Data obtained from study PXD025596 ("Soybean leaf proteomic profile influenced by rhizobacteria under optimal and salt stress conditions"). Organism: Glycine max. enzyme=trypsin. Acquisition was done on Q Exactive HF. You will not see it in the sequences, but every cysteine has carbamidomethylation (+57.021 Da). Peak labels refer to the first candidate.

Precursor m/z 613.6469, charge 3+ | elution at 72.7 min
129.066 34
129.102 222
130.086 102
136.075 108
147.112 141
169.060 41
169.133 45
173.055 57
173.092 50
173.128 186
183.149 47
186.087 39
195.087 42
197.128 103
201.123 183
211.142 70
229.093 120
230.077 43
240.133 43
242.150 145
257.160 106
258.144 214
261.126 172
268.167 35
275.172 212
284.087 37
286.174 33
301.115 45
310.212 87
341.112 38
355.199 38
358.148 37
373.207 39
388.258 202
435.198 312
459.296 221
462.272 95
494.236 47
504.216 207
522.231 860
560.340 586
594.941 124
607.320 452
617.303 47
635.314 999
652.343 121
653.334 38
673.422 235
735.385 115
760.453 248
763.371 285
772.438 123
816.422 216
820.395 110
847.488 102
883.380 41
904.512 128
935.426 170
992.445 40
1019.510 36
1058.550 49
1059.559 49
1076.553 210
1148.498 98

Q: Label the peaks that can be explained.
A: y1-H2O 129.102, y1-NH3 130.086, imm Y 136.075, y1 147.112, internal GD 173.055, internal TA 173.092, internal SI-CO 173.128, internal QG 186.087, internal SI 201.123, internal GDG 230.077, internal IQ 242.150, y2-H2O 257.160, y2-NH3 258.144, internal ITA-H2O 268.167, y2 275.172, internal ITA 286.174, internal QGD 301.115, internal SITA 373.207, y3 388.258, b3 435.198, y4 459.296, a4 494.236, b4-H2O 504.216, b4 522.231, y5 560.340, a5 607.320, b5-H2O 617.303, b5 635.314, y6 673.422, y7 760.453, b6 763.371, b7 820.395, y8 847.488, y9 904.512, b8 935.426, b9 992.445, y11-H2O 1058.550, y11-H2O M+1 1059.559, y11 1076.553, b11-H2O 1148.498

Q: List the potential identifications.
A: RYDSIQGDGSSITALQK
Posterior probability: 99%

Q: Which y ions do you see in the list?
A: y1, y2, y3, y4, y5, y6, y7, y8, y9 and y11.